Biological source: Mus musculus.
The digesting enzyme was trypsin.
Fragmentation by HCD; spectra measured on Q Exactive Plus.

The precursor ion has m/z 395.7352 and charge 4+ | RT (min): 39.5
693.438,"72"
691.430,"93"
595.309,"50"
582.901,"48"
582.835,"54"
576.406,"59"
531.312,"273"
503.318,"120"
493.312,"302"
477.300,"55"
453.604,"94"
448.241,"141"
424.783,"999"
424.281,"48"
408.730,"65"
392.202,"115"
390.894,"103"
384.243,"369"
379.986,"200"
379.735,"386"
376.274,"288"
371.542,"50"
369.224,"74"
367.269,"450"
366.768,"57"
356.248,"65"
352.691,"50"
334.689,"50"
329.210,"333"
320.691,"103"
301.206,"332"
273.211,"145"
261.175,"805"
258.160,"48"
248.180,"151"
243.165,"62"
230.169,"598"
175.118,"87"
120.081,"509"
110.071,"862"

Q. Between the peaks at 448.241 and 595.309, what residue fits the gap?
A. With a residue mass of 147.068, phenylalanine (F) matches the gap of 147.068.

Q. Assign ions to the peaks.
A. 110.07 [imm. H], 120.08 [imm. F], 230.17 [intact tag], 273.21 [a1], 301.21 [b1], 329.21 [y4(3+)], 367.27 [y2(2+)], 376.27 [y1], 379.74 [p-CH4SO(4+)], 379.99 [p-CH4SO(4+) 13C], 384.24 [b2-CH4SO], 424.78 [y3(2+)], 448.24 [b2], 493.31 [y4(2+)], 531.31 [b3-CH4SO], 595.31 [b3]

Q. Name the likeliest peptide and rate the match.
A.
  (tmt)-AM(ox)FHDK(tmt)K(tmt) | 99%

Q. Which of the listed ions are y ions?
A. y1, y2, y3 and y4.

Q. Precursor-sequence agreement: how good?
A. -2.8 ppm, based on a calculated m/z of 395.7363.

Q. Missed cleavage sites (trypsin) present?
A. Missed cleavage count: 1; located after K6.